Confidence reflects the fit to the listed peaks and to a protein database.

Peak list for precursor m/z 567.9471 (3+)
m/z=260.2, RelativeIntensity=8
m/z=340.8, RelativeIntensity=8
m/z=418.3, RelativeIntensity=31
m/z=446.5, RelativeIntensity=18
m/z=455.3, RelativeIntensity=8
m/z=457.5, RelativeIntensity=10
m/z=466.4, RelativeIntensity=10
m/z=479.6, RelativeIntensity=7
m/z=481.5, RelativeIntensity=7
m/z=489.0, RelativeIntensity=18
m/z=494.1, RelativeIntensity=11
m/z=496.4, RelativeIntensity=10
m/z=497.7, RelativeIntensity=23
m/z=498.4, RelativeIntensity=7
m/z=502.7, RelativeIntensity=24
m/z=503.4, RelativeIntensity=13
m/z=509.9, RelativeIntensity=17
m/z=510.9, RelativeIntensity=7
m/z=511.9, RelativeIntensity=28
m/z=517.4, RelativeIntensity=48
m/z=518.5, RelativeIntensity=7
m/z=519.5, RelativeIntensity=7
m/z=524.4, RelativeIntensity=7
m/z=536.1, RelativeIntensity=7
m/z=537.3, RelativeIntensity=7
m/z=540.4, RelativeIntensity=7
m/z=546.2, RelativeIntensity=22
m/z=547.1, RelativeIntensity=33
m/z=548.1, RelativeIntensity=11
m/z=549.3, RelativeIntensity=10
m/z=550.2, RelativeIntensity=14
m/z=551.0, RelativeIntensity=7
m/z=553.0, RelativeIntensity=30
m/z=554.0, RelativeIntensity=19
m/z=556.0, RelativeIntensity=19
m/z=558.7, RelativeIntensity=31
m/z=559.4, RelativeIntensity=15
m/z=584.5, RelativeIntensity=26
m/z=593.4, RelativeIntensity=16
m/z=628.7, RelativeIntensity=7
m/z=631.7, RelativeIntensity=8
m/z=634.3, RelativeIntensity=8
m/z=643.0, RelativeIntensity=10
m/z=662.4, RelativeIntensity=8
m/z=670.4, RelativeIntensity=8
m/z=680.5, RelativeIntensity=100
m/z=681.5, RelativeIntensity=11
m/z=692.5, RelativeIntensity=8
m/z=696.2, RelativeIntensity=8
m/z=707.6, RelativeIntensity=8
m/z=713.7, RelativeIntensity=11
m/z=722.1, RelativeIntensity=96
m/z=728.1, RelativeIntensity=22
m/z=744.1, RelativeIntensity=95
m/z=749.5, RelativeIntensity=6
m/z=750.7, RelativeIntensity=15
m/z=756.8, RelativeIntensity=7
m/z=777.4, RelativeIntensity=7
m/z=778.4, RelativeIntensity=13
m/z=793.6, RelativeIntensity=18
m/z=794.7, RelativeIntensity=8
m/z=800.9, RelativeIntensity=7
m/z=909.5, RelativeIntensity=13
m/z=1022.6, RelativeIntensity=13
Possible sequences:
* TNFRDDC[Carbamidomethyl]LYVGITK [confident, 99%]
Modifications: carbamidomethylation on C7 | Elemental formula: C74H116N20O24S | Calculated mass: 1700.8192 Da | Mass error: +0.2 ppm | Measured neutral mass: 1700.819 Da | Order not shown by the fragments: D6-C7, G11-I12
Annotated peaks: 418.3 (y4), 517.4 (y5), 680.5 (y6), 340.8 (y6++), 793.6 (y7), 670.4 (y11++), 744.1 (y12++), 496.4 (y12+++), 800.9 (y13++), 260.2 (b4++), 634.3 (b5), 909.5 (b7), 455.3 (b7++), 1022.6 (b8), 511.9 (b8++), 593.4 (b9++), 643.0 (b10++), 728.1 (b12++), 778.4 (b13++), 518.5 (y5 13C), 681.5 (y6 13C), 794.7 (y7 13C)

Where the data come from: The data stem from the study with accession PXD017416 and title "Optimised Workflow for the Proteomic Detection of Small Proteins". Sample origin: Bacillus subtilis subsp. subtilis str. 168. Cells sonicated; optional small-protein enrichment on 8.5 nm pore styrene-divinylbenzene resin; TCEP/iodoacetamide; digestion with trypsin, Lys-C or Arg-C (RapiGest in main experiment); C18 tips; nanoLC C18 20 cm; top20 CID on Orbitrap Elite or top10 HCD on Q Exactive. The sample: strain: 168 trp+; material: cells; extract: Lys-C digest; method: LTQ Orbitrap Elite, CID. The proteins were cleaved with trypsin. Note that fragmentation was by CID. Low-resolution MS/MS; allow 0.5 m/z on fragment masses.